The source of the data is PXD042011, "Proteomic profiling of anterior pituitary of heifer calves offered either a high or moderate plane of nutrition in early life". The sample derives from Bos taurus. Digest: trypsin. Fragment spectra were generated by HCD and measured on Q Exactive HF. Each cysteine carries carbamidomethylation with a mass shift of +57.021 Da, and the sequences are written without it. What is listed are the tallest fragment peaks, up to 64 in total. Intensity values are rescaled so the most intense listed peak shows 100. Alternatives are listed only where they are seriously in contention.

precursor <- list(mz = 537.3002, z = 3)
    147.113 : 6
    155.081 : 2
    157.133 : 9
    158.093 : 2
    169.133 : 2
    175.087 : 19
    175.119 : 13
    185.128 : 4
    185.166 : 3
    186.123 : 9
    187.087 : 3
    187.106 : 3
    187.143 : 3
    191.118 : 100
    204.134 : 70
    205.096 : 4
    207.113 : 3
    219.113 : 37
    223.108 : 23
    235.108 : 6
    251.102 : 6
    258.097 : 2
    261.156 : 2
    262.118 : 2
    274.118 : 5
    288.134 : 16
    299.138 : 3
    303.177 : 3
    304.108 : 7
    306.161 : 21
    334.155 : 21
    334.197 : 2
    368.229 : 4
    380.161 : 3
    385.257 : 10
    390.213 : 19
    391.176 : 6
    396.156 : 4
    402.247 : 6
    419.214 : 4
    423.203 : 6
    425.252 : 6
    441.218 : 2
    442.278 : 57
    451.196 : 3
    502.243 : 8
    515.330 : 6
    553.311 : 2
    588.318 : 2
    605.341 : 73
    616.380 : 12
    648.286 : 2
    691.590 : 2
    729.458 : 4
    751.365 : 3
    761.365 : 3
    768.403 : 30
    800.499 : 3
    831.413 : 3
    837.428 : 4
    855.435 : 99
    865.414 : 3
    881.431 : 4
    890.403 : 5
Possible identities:
1. GPLREPCALTLVQR (prob. 0.90)
Modifications: only the fixed ones
Chemical formula: C69H120N22O20S
Theoretical neutral mass: 1608.8770 Da
Mass error: +1.1 ppm
Share of listed intensity explained: 7%
Bond coverage: 9 of 13
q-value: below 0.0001
Source protein: phosphoinositide 5-phosphatase (OCRL, A0AAA9U0Y4)
Position in protein: 22-35
Labelled peaks: 155.081 is b2; 158.093 is y1-NH3; 175.119 is y1; 303.177 is y2; 402.247 is y3; 441.218 is b8 2+; 515.330 is y4; 553.311 is b5; 616.380 is y5; 729.458 is y6; 800.499 is y7; 881.431 is b8